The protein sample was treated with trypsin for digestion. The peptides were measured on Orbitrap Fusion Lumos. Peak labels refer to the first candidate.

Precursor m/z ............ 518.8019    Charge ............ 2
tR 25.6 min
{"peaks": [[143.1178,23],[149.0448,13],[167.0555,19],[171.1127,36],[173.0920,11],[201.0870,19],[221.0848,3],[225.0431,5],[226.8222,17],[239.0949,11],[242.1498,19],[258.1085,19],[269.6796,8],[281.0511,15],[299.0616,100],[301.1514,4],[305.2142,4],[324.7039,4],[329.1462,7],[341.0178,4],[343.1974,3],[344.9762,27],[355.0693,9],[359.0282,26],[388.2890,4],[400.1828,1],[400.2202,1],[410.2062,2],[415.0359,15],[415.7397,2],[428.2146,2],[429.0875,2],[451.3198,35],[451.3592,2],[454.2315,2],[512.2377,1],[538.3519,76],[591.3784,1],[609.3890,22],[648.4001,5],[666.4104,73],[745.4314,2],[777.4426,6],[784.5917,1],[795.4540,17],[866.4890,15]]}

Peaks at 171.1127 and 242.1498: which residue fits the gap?
The peaks are 71.0371 apart, matching alanine (A) with residue mass 71.0371.

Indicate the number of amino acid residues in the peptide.
Its length is 8 residues.

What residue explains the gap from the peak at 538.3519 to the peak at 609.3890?
Gap: 71.0371 | Match: alanine (A) | Residue mass: 71.0371

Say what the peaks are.
451.3198 is y(1) +K(tmtpro); 538.3519 is y(2) +S; 609.3890 is y(3) +A; 666.4104 is y(4) +G; 795.4540 is y(5) +E; 866.4890 is y(6) +A; 171.1127 is b(2) +AV; 242.1498 is b(3) +A; 428.2146 is b(5) +EG; 591.3784 is y(3)-H2O; 648.4001 is y(4)-H2O; 324.7039 is y(4)-H2O^2; 777.4426 is y(5)-H2O; 410.2062 is b(5)-H2O; 143.1178 is a(2); 400.2202 is a(5); 173.0920 is int(AE-CO); 201.0870 is int(AE); 258.1085 is int(AEG); 329.1462 is int(AEGA); 305.2142 is cleaved tag

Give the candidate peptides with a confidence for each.
#1 AVAEGASK(tmtpro), 99%

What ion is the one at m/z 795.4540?
The ion y(5) accounts for m/z 795.4540: the last 5 residues (EGASK), charge 1+.